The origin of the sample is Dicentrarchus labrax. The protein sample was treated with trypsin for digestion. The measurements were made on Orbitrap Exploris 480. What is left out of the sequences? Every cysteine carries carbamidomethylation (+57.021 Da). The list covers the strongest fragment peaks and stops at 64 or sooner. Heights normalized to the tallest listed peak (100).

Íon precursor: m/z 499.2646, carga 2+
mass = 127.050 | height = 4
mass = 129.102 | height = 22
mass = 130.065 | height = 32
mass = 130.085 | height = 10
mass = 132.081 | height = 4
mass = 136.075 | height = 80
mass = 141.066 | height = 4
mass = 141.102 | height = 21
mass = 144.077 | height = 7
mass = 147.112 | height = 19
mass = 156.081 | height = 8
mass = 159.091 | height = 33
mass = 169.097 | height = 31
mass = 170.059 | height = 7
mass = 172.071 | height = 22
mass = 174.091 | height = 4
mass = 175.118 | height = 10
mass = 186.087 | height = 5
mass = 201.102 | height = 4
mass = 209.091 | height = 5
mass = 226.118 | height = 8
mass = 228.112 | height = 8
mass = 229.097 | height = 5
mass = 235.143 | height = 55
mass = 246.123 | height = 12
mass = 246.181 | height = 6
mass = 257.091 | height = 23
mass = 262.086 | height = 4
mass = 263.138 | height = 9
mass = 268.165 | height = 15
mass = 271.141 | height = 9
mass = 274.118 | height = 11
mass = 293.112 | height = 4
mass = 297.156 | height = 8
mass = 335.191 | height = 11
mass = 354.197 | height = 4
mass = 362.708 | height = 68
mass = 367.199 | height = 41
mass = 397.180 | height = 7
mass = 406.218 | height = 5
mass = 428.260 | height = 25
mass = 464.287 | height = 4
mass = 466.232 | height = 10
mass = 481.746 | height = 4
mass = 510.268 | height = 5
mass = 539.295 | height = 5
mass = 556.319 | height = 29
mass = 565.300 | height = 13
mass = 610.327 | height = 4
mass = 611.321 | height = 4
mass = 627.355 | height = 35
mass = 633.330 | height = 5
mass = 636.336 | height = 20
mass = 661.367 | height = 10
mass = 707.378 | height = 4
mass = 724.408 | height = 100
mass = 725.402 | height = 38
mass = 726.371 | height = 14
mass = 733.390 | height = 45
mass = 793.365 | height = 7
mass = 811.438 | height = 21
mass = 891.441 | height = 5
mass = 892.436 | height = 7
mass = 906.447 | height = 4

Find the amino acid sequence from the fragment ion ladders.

Charge 2+ and m/z 499.2646 put the neutral mass of the precursor at 996.515 Da.

y series, C-terminal end first, starting from the mass of water plus a proton (19.018):
y1 175.118: +156.100 = R
y? 428.260: +253.142 = perhaps P + R (order unknown)
y? 556.319: +128.059 = Q
y? 627.355: +71.036 = A
y? 724.408: +97.053 = P
y? 811.438: +87.030 = S
Intact peptide (MH+) less the final y ion: 186.08 = W

These singly charged ions give only part of the sequence: WSPAQ[253.142]R.

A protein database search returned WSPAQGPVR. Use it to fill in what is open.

253.142 Da is GPV, whose residues add up to 253.143.
Its calculated mass is 996.514 Da, and the precursor gives 996.515.

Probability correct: 99%
Ion assignments: imm(W) at 159.091 | y1 at 175.118 | a2 at 246.123 | b2 at 274.118 | int(PAQ) at 297.156 | y7-NH3^2+ at 354.197 | y7^2+ at 362.708 | y4 at 428.260 | y5-NH3 at 539.295 | y5 at 556.319 | y6-NH3 at 610.327 | y6 at 627.355 | y7-NH3 at 707.378 | y7 at 724.408 | y8 at 811.438